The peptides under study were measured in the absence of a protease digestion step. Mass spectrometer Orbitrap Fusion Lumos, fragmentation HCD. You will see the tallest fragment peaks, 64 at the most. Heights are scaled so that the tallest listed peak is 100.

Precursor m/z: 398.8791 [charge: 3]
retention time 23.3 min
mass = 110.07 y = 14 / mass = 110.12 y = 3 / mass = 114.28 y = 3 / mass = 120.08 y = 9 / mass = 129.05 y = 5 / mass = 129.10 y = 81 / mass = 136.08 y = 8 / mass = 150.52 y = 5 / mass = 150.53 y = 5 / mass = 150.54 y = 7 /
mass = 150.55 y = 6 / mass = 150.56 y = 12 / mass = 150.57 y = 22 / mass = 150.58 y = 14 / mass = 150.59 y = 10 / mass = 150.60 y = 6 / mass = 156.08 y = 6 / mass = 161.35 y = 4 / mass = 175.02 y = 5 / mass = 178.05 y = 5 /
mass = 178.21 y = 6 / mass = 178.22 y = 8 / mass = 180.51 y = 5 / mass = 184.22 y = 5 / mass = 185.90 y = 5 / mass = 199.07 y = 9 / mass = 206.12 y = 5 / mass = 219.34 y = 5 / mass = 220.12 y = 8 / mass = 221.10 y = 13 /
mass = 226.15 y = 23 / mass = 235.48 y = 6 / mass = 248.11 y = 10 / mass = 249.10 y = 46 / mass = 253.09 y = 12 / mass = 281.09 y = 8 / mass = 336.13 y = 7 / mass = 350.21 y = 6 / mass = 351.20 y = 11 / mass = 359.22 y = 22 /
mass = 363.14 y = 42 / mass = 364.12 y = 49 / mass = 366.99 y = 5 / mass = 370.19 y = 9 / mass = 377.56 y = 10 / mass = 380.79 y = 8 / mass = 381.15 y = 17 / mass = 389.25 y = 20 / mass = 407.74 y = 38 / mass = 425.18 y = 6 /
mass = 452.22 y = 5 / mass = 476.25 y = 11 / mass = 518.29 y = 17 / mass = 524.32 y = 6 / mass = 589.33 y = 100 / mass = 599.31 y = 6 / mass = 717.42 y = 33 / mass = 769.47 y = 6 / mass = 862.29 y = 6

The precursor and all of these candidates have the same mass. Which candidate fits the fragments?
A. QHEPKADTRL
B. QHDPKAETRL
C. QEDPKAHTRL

B

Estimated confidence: confident
Identified fragments:
- immonium H, 110.07
- int(PK), 226.15
- b2-H2O, 248.11
- b2-NH3, 249.10
- int(HD), 253.09
- y6-H2O(2+), 350.21
- y6(2+), 359.22
- b3-H2O, 363.14
- b3-NH3, 364.12
- b3, 381.15
- y3, 389.25
- y7(2+), 407.74
- y4, 518.29
- y5, 589.33
- y6, 717.42